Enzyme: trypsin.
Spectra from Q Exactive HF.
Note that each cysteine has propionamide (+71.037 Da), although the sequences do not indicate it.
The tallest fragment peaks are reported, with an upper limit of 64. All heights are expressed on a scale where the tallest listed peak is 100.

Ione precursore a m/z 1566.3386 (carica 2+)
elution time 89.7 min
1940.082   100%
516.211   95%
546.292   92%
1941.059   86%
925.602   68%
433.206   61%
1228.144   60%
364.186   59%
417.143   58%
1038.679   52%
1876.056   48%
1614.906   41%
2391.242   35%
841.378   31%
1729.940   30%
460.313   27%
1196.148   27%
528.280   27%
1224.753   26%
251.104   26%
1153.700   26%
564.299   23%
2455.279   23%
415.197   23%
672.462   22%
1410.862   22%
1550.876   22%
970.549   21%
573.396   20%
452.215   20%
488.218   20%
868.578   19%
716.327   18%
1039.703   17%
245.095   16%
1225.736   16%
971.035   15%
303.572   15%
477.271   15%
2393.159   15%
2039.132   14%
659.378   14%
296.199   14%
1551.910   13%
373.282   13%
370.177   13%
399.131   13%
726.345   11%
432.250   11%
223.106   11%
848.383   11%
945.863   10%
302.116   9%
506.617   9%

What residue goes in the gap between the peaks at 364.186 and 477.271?
Gap 113.085: leucine or isoleucine (L/I), residue mass 113.084.

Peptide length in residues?
Residues: 30.

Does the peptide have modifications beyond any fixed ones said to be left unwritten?
Yes, this peptide carries oxidation on M8 and oxidation on M16.

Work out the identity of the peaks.
373.282	y3
460.313	y4
573.396	y5
672.462	y6
868.578	y8
925.602	y9
1038.679	y10
1153.700	y11
1224.753	y12
1410.862	y14
1614.906	y16
1729.940	y17
1940.082	y19
970.549	y19²⁺
2039.132	y20
2455.279	y24
1228.144	y24²⁺
251.104	b2
364.186	b3
477.271	b4
564.299	b5
1196.148	y24-CH4SO²⁺
546.292	b5-H2O
659.378	b6-H2O
223.106	a2
245.095	PM[+15.9949] internal
296.199	PVV internal
302.116	PM[+15.9949]G internal
415.197	LPM[+15.9949]G internal
417.143	PM[+15.9949]GD internal
516.211	PM[+15.9949]GDV internal

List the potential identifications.
SYLLSLPM[+15.9949]GDVPIDGM[+15.9949]SVADLGPVVLSLLK
Confidence in the match: confident

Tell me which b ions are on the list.
b2, b3, b4 and b5.